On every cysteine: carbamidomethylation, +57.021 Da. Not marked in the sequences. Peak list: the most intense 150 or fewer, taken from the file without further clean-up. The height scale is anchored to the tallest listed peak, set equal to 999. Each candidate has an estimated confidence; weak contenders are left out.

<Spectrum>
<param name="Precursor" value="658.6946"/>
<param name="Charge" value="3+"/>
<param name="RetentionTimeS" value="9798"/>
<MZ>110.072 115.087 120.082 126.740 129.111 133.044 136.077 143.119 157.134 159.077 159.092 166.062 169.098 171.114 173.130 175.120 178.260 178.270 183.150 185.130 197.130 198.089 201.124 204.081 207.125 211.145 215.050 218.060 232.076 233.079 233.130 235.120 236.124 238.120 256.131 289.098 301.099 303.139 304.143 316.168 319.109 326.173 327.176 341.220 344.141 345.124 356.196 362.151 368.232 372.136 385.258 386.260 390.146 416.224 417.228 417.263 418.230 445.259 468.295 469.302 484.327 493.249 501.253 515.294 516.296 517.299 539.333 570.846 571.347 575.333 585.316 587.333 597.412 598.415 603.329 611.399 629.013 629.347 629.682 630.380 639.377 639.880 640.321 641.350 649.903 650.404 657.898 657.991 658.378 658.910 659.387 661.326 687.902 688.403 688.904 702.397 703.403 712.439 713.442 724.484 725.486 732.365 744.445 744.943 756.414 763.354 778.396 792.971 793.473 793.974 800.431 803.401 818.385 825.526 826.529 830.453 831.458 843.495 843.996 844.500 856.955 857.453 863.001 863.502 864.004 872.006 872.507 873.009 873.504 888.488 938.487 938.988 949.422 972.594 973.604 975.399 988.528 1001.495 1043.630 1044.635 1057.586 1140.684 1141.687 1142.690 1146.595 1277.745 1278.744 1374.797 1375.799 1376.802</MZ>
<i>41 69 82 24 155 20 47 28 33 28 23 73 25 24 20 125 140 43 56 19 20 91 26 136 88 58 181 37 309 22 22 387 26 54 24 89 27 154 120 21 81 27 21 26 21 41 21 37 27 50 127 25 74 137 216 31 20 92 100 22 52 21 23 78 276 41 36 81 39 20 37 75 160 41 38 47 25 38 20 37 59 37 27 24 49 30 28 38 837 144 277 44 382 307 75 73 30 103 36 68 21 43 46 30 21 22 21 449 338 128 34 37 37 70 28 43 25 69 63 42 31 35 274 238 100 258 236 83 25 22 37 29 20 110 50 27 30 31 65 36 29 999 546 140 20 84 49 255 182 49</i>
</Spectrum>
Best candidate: ACGTPLPHPAFLDLVPIR (prob. 0.99)
Mods: only the fixed ones | Monoisotopic mass: 1973.0557 Da | Precursor error: +3.2 ppm | Backbone bonds with an ion: 15 of 17 | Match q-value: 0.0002 | Residues whose order the peaks leave open: A1-C2, P16-I17
Interpreted peaks: Imm-H (110.072) | Imm-F (120.082) | Imm-C(cam) (133.044) | int. GT (159.077) | int. PA (169.098) | y1 (175.120) | int. PL-CO (183.150) | int. VP (197.130) | a2 (204.081) | int. PH-CO (207.125) | int. PL (211.145) | int. CG (218.060) | b2 (232.076) | b2 isotope (233.079) | int. PH (235.120) | int. PH isotope (236.124) | int. GTP-H2O (238.120) | int. GTP (256.131) | b3 (289.098) | int. CGT-H2O (301.099) | int. PAF (316.168) | int. CGT (319.109) | a4 (362.151) | y3-NH3 (368.232) | b4-H2O (372.136) | y3 (385.258) | y3 isotope (386.260) | b4 (390.146) | int. PLPH (445.259) | y4 (484.327) | y10++ (570.846) | y10++ isotope (571.347) | y5 (597.412) | y5 isotope (598.415) | y11++ (639.377) | y11++ isotope (639.880) | y12++ (687.902) | y12++ isotope (688.403) | y12++ 2nd isotope (688.904) | y6 (712.439) | y6 isotope (713.442) | y13++ (744.445) | y13++ isotope (744.943) | y14++ (792.971) | y14++ isotope (793.473) | y14++ 2nd isotope (793.974) | y7 (825.526) | y7 isotope (826.529) | y15++ (843.495) | y15++ isotope (843.996) | y15++ 2nd isotope (844.500) | y16-H2O++ (863.001) | y16-H2O++ isotope (863.502) | y16-H2O++ 2nd isotope (864.004) | y16++ (872.006) | y16++ isotope (872.507) | y16++ 2nd isotope (873.009) | y16++ 3rd isotope (873.504) | y8 (972.594) | y8 isotope (973.604) | y9 (1043.630) | y9 isotope (1044.635) | y10 (1140.684) | y10 isotope (1141.687) | y10 2nd isotope (1142.690) | y11 (1277.745) | y11 isotope (1278.744) | y12 (1374.797) | y12 isotope (1375.799) | y12 2nd isotope (1376.802)

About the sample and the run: Sample species: Rhizobium etli CFN 42. Protein cleavage by trypsin. MS2 spectra: HCD, acquired on LTQ.